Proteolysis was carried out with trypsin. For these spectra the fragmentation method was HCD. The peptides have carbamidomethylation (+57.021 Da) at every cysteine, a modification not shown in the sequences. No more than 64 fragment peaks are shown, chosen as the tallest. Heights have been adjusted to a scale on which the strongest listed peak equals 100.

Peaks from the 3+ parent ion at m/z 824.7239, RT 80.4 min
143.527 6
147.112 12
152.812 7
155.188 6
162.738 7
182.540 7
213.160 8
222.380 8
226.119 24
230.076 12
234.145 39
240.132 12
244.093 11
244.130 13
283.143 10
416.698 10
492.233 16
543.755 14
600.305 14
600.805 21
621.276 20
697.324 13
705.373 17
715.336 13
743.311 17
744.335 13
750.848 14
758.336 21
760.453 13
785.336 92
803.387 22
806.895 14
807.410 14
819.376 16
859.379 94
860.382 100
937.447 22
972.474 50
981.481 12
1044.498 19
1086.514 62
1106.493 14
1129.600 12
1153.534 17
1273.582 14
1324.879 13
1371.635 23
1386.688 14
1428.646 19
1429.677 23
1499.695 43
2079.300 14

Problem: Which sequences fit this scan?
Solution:
* DKGPDTM[Oxidation]VIAGGDLNITHEEESK: 0.99

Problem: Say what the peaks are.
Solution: b8 860.382 | y7 859.379 | y9 1086.514 | y8 972.474 | y14 1499.695 | y2 234.145 | b2-H2O 226.119 | y12 1371.635 | precursor-CH4SO+++ 803.387 | y6 758.336 | y10++ 13C 600.805 | y5 621.276 | b10 1044.498 | y13 1428.646 | b7-H2O 743.311 | y4 492.233 | y9++ 543.755 | y10++ 600.305 | b13 1273.582 | y15++ 806.895 | b15++ 750.848 | b16++ 807.410 | y21-NH3++ 1106.493 | b2 244.130 | y1 147.112 | int GGD 230.076 | b3-H2O 283.143 | int VI 213.160

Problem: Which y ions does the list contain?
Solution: y1, y2, y4, y5, y6, y7, y8, y9, y10, y12, y13, y14 and y15.

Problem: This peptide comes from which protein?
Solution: Endonuclease/exonuclease/phosphatase domain-containing protein (B9G79_07425, A0A1Z3N7I2, Bdellovibrio bacteriovorus), residues 245 to 267.

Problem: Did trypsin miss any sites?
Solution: 1 missed: after K2.